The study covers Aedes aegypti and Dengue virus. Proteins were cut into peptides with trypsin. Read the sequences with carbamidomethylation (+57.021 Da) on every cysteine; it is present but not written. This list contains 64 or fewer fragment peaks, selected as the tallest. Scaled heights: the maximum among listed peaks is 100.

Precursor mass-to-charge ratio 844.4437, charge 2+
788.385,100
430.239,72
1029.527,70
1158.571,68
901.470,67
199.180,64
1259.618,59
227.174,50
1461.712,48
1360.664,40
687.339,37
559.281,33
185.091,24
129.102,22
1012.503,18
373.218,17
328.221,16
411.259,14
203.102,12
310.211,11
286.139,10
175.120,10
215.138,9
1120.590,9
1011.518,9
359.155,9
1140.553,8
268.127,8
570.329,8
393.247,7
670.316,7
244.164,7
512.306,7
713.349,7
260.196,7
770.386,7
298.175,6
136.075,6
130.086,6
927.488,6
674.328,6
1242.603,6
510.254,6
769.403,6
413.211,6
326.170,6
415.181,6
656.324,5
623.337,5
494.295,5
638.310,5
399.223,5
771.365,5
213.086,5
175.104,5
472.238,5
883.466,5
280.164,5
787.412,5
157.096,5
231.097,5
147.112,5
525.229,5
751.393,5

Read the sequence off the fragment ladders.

With m/z 844.4437 and charge 2+, the precursor has a neutral mass of 1686.873 Da.

y ladder from the C-terminus, baseline water + proton = 19.018:
y1 175.120: +156.102 = R
y3 373.218: +198.098 = possibly P + T
y4 430.239: +57.021 = G
y5 559.281: +129.042 = E
y6 687.339: +128.058 = Q
y7 788.385: +101.046 = T
y8 901.470: +113.085 = L/I
y9 1029.527: +128.057 = Q
y10 1158.571: +129.044 = E
y11 1259.618: +101.047 = T
y12 1360.664: +101.046 = T
y13 1461.712: +101.048 = T
Step from the final y ion to the whole peptide (MH+): 226.17 = a mass that would fit L/I + L/I

b-ion ladder, read starting at the N-terminus, from a single proton (1.007):
b2 227.174: +226.167 = a mass that would fit L/I + L/I
b3 328.221: +101.047 = T
b 787.412: +459.191 = residues left unassigned

Partial sequence: {226.167}TTTEQLTQEG{198.098}R. Any L could be I.

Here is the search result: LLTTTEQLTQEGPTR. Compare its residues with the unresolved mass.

226.167: LL, 226.168 by calculation
198.098: PT, 198.100 by calculation
The whole peptide comes to 1686.879 Da, against 1686.873 measured.

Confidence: very strong, 99%
Marked peaks:
- y1, 175.12
- y3, 373.22
- y4, 430.24
- y5, 559.28
- y6, 687.34
- y7, 788.39
- y8, 901.47
- y9, 1029.53
- y10, 1158.57
- y11, 1259.62
- y12, 1360.66
- y13, 1461.71
- b2, 227.17
- b3, 328.22
- b7, 787.41
- y4-NH3, 413.21
- y6-NH3, 670.32
- y7-NH3, 771.37
- y9-H2O, 1011.52
- y9-NH3, 1012.50
- y10-H2O, 1140.55
- b3-H2O, 310.21
- b4-H2O, 411.26
- b5-H2O, 512.31
- b7-H2O, 769.40
- b7-NH3, 770.39
- b8-NH3, 883.47
- a2, 199.18
- internal TT-H2O, 185.09
- internal TT, 203.10
- internal TE-H2O, 213.09
- internal LT, 215.14
- internal TE, 231.10
- internal TEQ, 359.16
- internal TEQL, 472.24